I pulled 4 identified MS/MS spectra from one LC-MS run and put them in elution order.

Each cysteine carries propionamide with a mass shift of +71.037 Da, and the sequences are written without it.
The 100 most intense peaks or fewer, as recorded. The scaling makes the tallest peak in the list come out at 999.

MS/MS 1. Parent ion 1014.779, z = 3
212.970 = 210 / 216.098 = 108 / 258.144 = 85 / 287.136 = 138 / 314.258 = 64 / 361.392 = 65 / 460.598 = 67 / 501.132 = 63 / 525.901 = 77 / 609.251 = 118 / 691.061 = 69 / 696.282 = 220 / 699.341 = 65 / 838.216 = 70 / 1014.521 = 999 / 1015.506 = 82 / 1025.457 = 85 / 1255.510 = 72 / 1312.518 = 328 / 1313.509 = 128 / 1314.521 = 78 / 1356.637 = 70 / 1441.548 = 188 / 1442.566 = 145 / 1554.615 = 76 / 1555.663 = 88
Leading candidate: SQALGNQNSENETLLEGDDDTLSSMDEK at M+2 (confidence 0.85)
Modifications: none | Order taken from the database: S1-Q2, L4-Q7, N8-L14, D20-L22, S24-K28
Fragment annotation:
b2	216.098
y2-H2O	258.144
b3	287.136
y5	609.251
y6	696.282
b7	699.341
y9	1025.457
y11	1255.510
y12	1312.518
y13	1441.548
y14	1554.615

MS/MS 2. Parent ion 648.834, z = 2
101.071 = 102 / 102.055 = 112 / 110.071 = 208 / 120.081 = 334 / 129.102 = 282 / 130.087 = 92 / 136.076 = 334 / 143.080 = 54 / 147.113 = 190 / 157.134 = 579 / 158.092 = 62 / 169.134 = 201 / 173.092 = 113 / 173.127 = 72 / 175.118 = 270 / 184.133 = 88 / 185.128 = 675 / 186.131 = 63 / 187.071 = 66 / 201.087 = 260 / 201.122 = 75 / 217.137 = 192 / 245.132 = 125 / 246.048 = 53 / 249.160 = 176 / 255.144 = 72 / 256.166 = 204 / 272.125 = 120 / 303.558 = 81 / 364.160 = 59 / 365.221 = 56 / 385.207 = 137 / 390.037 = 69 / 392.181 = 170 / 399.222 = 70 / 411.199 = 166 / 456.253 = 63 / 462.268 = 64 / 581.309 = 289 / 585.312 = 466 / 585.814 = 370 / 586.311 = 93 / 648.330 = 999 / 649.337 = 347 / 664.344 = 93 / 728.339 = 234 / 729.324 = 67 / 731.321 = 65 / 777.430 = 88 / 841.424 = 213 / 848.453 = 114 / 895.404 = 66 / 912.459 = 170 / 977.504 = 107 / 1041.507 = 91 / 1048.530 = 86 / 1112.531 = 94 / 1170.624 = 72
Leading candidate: ALAEALM[Dioxidation]GLGYR (confidence 0.85)
Modifications: dioxidation on M7 | Order taken from the database: A1-L2, M7-Y11
Fragment annotation:
imm. E	102.055
imm. Y	136.076
a2	157.134
y1-NH3	158.092
y1	175.118
b2	185.128
b2 13C	186.131
b3	256.166
int(AEA)	272.125
b4	385.207
y6	728.339
y7	841.424
y8	912.459
y9	1041.507
y10	1112.531

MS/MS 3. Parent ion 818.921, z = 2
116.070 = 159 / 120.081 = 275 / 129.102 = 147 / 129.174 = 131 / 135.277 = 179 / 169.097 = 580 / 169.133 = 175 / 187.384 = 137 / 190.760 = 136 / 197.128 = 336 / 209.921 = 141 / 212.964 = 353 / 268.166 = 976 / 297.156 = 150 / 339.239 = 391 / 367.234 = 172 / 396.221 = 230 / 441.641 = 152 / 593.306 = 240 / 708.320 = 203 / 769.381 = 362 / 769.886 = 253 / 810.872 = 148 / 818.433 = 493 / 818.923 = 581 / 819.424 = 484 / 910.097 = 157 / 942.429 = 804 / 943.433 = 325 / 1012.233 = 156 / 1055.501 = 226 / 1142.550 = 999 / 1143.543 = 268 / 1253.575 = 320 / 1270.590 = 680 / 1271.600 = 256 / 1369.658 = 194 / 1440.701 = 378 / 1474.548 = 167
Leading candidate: VPAVQSLSFDW[Dioxidation]ISR (confidence 0.85)
Modifications: dioxidation on W11 | Order taken from the database: S8-F9, W11-R14
Fragment annotation:
imm. F	120.081
int(PA)	169.097
a2	169.133
b2	197.128
b3	268.166
a4	339.239
b4	367.234
int(PAVQ)	396.221
y4	593.306
y5	708.320
y13^2+	769.381
y13^2+ 13C	769.886
y7	942.429
y7 13C	943.433
y8	1055.501
y9	1142.550
y10-NH3	1253.575
y10	1270.590
y10 13C	1271.600
y11	1369.658
y12	1440.701

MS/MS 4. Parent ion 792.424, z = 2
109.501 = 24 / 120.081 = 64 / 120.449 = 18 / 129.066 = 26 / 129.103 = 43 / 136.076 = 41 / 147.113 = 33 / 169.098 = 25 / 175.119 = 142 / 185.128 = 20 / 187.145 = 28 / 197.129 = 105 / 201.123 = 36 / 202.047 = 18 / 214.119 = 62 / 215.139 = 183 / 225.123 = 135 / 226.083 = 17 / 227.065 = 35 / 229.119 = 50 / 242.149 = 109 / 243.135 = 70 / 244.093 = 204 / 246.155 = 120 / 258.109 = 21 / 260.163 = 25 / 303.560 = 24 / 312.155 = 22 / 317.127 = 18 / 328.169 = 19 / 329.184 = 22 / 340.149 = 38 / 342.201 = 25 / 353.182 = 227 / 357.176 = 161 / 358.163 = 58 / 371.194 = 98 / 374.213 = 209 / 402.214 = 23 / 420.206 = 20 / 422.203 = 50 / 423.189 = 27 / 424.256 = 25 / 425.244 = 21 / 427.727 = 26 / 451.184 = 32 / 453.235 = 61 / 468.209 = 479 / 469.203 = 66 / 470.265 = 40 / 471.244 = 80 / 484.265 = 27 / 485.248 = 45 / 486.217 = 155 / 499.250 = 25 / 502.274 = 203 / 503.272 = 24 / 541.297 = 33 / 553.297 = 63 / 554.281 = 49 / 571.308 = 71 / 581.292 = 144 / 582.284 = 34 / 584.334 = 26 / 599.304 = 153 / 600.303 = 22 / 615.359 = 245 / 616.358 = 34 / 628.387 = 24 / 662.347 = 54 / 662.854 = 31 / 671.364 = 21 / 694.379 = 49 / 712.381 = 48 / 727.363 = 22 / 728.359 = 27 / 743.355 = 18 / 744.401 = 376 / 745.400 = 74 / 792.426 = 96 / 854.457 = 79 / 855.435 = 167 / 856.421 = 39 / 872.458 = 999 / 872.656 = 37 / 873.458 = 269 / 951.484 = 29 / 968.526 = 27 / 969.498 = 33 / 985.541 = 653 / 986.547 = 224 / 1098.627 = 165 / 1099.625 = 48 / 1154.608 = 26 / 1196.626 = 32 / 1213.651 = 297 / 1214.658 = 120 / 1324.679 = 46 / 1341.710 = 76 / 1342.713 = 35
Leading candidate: ELQN[Deamidated]LIQELQQAR (confidence 0.99)
Modifications: deamidation on N4 | Order taken from the database: E1-L2
Fragment annotation:
y1	175.119
int(N[Deamidated]L-CO)	201.123
a2	215.139
b2-H2O	225.123
int(N[Deamidated]L)	229.119
int(LQ)	242.149
b2	243.135
int(QN[Deamidated])	244.093
y2	246.155
int(QE)	258.109
int(N[Deamidated]LI)	342.201
b3-H2O	353.182
int(LQN[Deamidated])	357.176
b3	371.194
y3	374.213
y7-H2O^2+	427.727
b4-H2O	468.209
y8-H2O^2+	484.265
y4-NH3	485.248
b4	486.217
int(QELQ)	499.250
y4	502.274
y9-NH3^2+	541.297
a5	571.308
b5-H2O	581.292
b5-NH3	582.284
b5	599.304
b5 13C	600.303
y5	615.359
y5 13C	616.358
y11-H2O^2+	662.347
y11-H2O^2+ 13C	662.854
y11^2+	671.364
b6-H2O	694.379
b6	712.381
y6-NH3	727.363
y6	744.401
y6 13C	745.400
parent^2+	792.426
y7-H2O	854.457
y7-NH3	855.435
y7	872.458
y7 13C	873.458
b8-H2O	951.484
y8-NH3	968.526
b8	969.498
y8	985.541
y8 13C	986.547
y9	1098.627
y9 13C	1099.625
y10-NH3	1196.626
y10	1213.651
y10 13C	1214.658
y11-NH3	1324.679
y11	1341.710
y11 13C	1342.713

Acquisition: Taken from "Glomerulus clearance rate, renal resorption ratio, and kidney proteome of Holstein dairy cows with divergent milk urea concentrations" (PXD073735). The sample analysed here came from Bos taurus. Conditions of this sample: strain: German Holstein; material: kidney cortex and medulla; medium: total mixed ration, 15% crude protein. Protein cleavage by trypsin. Instrument = Q Exactive HF.